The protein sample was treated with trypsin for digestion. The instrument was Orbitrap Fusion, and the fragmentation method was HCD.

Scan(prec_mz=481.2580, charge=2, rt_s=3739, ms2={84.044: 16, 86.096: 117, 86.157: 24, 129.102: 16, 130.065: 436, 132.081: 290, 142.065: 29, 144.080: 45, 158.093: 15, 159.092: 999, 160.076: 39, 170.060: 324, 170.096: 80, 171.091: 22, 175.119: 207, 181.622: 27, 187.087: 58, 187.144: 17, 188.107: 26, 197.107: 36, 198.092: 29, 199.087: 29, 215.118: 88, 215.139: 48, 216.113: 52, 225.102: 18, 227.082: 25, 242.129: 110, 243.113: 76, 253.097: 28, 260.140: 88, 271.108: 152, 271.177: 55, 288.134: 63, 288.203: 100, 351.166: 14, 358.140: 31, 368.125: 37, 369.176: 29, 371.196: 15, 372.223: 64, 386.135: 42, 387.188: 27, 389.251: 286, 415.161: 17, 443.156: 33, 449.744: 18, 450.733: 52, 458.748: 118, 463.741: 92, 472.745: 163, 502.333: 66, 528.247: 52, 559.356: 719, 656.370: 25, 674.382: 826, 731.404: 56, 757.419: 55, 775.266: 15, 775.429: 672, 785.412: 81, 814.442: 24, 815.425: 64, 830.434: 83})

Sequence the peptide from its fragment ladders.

The 2+ precursor at m/z 481.2580 corresponds to a neutral mass of 960.501 Da.

In the y series, reading runs from the C-terminus and begins at water plus a proton (19.018):
y1 175.119: +156.101 = R
y2 288.203: +113.084 = L/I
y3 389.251: +101.048 = T
y4 502.333: +113.082 = L/I
y5 559.356: +57.023 = G
y6 674.382: +115.026 = D
y7 775.429: +101.047 = T
Gap from the last y ion to MH+: 186.08 = W

Peptide: WTDGLTLR | calculated mass: 960.503 Da. The masses do not tell L from I, so that choice is not read from the ladders.

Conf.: near certain
Fragment annotation:
imm L/I 86.096
y1-17 158.093
imm W 159.092
y1 175.119
LT-28 internal 187.144
LT internal 215.139
a2 260.140
y2-17 271.177
b2 288.134
y2 288.203
y3-17 372.223
TDGL internal 387.188
y3 389.251
precursor-17^2+ 472.745
y4 502.333
y5 559.356
y6-18 656.370
y6 674.382
y7-18 757.419
y7 775.429